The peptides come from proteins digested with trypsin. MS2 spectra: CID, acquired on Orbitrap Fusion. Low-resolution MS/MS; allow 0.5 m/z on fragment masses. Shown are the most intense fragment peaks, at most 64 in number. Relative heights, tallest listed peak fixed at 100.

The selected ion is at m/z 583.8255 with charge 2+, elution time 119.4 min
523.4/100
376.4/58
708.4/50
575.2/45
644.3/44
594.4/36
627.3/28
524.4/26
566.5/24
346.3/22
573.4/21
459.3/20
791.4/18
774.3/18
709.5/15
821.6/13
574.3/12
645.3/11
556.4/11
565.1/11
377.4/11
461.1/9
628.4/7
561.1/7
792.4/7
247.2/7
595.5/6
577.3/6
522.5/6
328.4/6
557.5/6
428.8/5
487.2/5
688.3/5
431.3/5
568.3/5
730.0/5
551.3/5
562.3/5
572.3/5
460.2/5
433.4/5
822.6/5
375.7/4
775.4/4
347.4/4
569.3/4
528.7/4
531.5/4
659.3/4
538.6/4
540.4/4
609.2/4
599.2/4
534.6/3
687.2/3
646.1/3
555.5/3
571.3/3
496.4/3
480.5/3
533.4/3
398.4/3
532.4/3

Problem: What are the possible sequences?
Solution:
  MDVLNAFK(tmt): 0.99

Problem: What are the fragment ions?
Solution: 247.2 [b2], 376.4 [y1], 377.4 [y1 iso1], 459.3 [b4], 460.2 [b4 iso1], 461.1 [y6^2+], 523.4 [y2], 524.4 [y2 iso1], 556.4 [b5-NH3], 573.4 [b5], 575.2 [precursor-H2O^2+], 594.4 [y3], 595.5 [y3 iso1], 627.3 [b6-NH3], 628.4 [b6-NH3 iso1], 644.3 [b6], 645.3 [b6 iso1], 708.4 [y4], 709.5 [y4 iso1], 774.3 [b7-NH3], 775.4 [b7-NH3 iso1], 791.4 [b7], 792.4 [b7 iso1], 821.6 [y5], 822.6 [y5 iso1]

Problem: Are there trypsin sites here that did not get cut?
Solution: Zero missed sites.

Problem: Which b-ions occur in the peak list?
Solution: b2, b4, b5, b6 and b7.

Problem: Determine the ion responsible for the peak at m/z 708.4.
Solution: m/z 708.4 is y4: the last 4 residues (NAFK), charge 1+.

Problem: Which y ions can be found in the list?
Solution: y1, y2, y3, y4, y5 and y6.